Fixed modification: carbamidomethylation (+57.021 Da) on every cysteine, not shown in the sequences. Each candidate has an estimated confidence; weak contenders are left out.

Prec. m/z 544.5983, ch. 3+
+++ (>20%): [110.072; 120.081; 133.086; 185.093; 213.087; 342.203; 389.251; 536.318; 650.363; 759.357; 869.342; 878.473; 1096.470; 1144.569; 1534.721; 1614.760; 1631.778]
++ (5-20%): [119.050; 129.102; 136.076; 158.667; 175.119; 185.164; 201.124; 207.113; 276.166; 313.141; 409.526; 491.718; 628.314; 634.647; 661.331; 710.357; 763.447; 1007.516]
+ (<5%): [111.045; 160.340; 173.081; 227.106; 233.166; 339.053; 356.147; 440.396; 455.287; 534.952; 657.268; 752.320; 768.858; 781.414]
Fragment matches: [(110.072, "imm. H"), (120.081, "imm. F"), (175.119, "y(1)"), (185.093, "a(2)"), (213.087, "b(2)"), (276.166, "y(2)"), (313.141, "b(5) 2+"), (389.251, "y(3)"), (491.718, "b(8) 2+"), (536.318, "y(4)"), (628.314, "y(10)-NH3 2+"), (650.363, "y(5)"), (710.357, "y(11) 2+"), (759.357, "y(12)-NH3 2+"), (763.447, "y(6)"), (869.342, "b(7)"), (878.473, "y(7)"), (1007.516, "y(8)"), (1096.470, "b(9)"), (1144.569, "y(9)"), (1534.721, "y(12)"), (1631.778, "p")]
Candidate peptides:
1) PDFQHEDLNFLTR (almost certain, 99%)
PTMs: none
Error: -0.6 ppm
Share of listed intensity explained: 71%
Backbone bonds with an ion: 11 of 12
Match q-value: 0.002
Organism: Homo sapiens
Precursor neutral mass: 1630.773 Da
Order not shown by the fragments: F3-Q4

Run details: This one is from Homo sapiens. The study identifies interaction partners of the ER protein PDZD8 and of Protrudin (ZFYVE27) to characterise an ER–late endosome membrane contact site. Endogenous proteins were immunoprecipitated from crosslinked HCT116 cells with anti-PDZD8 or anti-Protrudin antibodies, or without antibody as control, in three biological replicates each, and analysed by label-free mass spectrometry. The digest was prepared with trypsin. Instrument = Q Exactive Plus. The software merged each recognised isotope cluster into one peak at charge 1.